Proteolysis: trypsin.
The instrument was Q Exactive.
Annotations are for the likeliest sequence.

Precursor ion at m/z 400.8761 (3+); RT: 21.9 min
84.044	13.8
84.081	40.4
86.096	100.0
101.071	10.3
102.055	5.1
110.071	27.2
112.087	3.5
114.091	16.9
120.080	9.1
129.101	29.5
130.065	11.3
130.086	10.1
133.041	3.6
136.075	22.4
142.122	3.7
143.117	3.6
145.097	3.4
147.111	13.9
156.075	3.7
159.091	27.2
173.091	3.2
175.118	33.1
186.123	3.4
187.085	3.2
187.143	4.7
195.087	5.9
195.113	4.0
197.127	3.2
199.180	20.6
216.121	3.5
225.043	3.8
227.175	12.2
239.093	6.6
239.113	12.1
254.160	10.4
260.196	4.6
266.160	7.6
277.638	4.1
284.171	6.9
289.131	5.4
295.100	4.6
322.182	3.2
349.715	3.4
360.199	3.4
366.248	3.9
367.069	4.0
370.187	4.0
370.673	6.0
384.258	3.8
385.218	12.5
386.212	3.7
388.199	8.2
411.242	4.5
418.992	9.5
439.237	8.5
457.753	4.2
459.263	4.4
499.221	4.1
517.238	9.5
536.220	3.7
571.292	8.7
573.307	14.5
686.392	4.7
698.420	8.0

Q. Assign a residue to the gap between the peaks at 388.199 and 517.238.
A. Observed difference: 129.039. Matching residue: glutamate (E). Residue mass: 129.043.

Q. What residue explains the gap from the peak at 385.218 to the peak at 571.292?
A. The two peaks differ by 186.074; this matches tryptophan (W), residue mass 186.079.

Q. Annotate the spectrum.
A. y1 147.111; y2 284.171; y3 385.218; y4 571.292; b2 289.131; b3 388.199; b4 517.238; y1-H2O 129.101; y1-NH3 130.086; y2-H2O 266.160; y4-NH3^2 277.638; b3-H2O 370.187; a1 133.041; immonium E-H2O 84.044; immonium K-NH3 84.081; immonium L/I 86.096; immonium E 102.055; immonium H 110.071; immonium W 159.091

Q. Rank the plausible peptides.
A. C(cam)KVEIWTHK
Confidence: 99%

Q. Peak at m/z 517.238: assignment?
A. m/z 517.238 corresponds to b4, i.e. the first 4 residues (CKVE), charge 1+.

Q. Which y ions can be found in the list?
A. y1, y2, y3 and y4.